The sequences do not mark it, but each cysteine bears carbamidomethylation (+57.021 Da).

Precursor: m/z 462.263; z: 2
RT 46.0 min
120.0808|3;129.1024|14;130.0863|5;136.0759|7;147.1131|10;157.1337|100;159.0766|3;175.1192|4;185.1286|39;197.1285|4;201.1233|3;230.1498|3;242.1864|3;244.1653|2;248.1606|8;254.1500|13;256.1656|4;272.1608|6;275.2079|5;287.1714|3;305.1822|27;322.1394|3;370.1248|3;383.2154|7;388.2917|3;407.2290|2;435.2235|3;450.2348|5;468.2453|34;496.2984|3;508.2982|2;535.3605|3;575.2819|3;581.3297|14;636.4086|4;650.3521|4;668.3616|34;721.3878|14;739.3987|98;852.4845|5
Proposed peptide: ALASLYGTK, probability 0.99
Modified residues: none
Intensity explained: 90%
Cleavages seen: 8 of 8
Precursor neutral mass: 922.511 Da
Residues whose order the peaks leave open: none
Peak annotations:
147.1131,y1
248.1606,y2
305.1822,y3
468.2453,y4
581.3297,y5
668.3616,y6
739.3987,y7
852.4845,y8
185.1286,b2
256.1656,b3
129.1024,y1-H2O
130.0863,y1-NH3
230.1498,y2-H2O
287.1714,y3-H2O
450.2348,y4-H2O
650.3521,y6-H2O
721.3878,y7-H2O
157.1337,a2
159.0766,internal AS
201.1233,internal SL
254.1500,internal LAS-H2O
272.1608,internal LAS
322.1394,internal YGT
435.2235,internal ASLY
136.0759,imm Y

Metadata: In terms of species, the sample is from Homo sapiens. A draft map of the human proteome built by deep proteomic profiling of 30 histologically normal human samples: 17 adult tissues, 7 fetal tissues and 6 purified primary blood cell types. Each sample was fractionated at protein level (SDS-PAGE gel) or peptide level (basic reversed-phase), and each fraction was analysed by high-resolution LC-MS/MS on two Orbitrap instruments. Experimental condition: clinical group: histologically normal; time: fetal; material: gut; extract: basic reversed-phase peptide fractionation; method: basic reversed-phase fractionation, LTQ Orbitrap Elite; fraction: 21. Spectra were acquired by HCD fragmentation.